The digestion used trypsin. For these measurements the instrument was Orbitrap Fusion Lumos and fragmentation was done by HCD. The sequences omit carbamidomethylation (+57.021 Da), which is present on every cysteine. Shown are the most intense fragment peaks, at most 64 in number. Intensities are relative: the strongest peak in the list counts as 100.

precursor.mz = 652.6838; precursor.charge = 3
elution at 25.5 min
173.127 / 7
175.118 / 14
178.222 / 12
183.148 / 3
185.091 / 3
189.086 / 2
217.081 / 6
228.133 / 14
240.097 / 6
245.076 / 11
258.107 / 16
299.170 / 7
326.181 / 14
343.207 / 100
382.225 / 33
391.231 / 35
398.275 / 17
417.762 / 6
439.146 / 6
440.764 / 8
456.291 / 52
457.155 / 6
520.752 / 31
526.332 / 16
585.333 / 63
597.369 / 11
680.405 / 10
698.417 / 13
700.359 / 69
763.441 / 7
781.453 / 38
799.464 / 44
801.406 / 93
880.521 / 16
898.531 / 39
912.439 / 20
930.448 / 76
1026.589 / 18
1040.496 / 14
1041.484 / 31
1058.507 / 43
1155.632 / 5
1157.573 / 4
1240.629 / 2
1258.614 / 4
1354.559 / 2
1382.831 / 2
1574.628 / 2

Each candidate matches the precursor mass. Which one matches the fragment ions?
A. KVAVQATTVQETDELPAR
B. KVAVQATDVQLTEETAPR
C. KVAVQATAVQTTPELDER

Answer: A

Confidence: 99%
Fragment matches: 175.118 y1, 189.086 internal-TD-CO, 217.081 internal-TD, 228.133 internal-VQ, 240.097 internal-QE-H2O, 245.076 internal-DE, 258.107 internal-QE, 299.170 internal-AVQ, 326.181 y3-NH3, 343.207 y3, 391.231 b8-H2O 2+, 398.275 b4, 440.764 b9-H2O 2+, 456.291 y4, 520.752 y9-H2O 2+, 526.332 b5, 585.333 y5, 597.369 b6, 680.405 b7-H2O, 698.417 b7, 700.359 y6, 781.453 b8-H2O, 799.464 b8, 801.406 y7, 880.521 b9-H2O, 898.531 b9, 912.439 y8-H2O, 930.448 y8, 1026.589 b10, 1040.496 y9-H2O, 1041.484 y9-NH3, 1058.507 y9, 1155.632 b11, 1157.573 y10, 1258.614 y11